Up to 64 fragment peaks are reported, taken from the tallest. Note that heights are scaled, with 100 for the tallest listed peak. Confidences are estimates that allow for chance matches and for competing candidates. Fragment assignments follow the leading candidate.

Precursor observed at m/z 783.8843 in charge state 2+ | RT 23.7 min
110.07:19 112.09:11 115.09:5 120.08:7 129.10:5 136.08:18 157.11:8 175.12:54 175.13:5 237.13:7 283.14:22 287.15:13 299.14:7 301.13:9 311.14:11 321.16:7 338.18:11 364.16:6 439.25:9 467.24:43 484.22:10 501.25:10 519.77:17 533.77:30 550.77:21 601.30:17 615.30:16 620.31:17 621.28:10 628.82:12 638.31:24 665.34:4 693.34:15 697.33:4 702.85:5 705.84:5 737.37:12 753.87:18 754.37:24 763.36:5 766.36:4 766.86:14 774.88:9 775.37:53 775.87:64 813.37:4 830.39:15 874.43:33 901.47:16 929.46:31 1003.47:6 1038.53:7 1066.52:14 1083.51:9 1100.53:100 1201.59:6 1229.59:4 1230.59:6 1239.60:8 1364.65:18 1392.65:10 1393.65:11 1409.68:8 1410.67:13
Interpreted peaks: 175.12 [y1+], 338.18 [y2+], 501.25 [y3+], 638.31 [y4+], 737.37 [y5+], 874.43 [y6+], 1003.47 [y7+], 1100.53 [y8+], 550.77 [y8++], 628.82 [y9++], 311.14 [b2+], 467.24 [b3+], 693.34 [b5+], 830.39 [b6+], 929.46 [b7+], 1066.52 [b8+], 533.77 [b8++], 1229.59 [b9+], 615.30 [b9++], 1392.65 [b10+], 157.11 [y1-H2O+], 321.16 [y2-NH3+], 484.22 [y3-NH3+], 621.28 [y4-NH3+], 1083.51 [y8-NH3+], 1239.60 [y9-NH3+], 620.31 [y9-NH3++], 813.37 [b6-NH3+], 283.14 [a2+], 439.25 [a3+], 665.34 [a5+], 901.47 [a7+], 1038.53 [a8+], 1201.59 [a9+], 1364.65 [a10+], 774.88 [prec-H2O++], 775.37 [prec-NH3++], 237.13 [internal HV], 301.13 [internal HY], 364.16 [internal PEH], 110.07 [imm(H)], 112.09 [imm(R-NH3)], 120.08 [imm(F)], 136.08 [imm(Y)], 775.87 [prec-NH3++ iso1], 1393.65 [b10+ iso1]
ID: YFRPEHVHYYR
How sure: very strong, 99%
Modified residues: none; Formula: C75H99N21O17; Theoretical neutral mass: 1565.7528 Da; Precursor error: +0.8 ppm; Bond coverage: 9 of 10; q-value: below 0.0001; Precursor neutral mass: 1565.754 Da; Residues whose order the peaks leave open: Y1-F2

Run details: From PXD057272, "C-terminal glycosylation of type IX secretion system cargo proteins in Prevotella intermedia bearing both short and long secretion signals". The sample was prepared from Prevotella intermedia ATCC 25611 = DSM 20706. Conditions of this sample: strain: ATCC 25611; medium: brain-heart infusion and tryptic soy broth with hemin, vitamin K and cysteine; time: 24 h growth. Peptides were produced with trypsin as the protease. Measured on Orbitrap Fusion Lumos.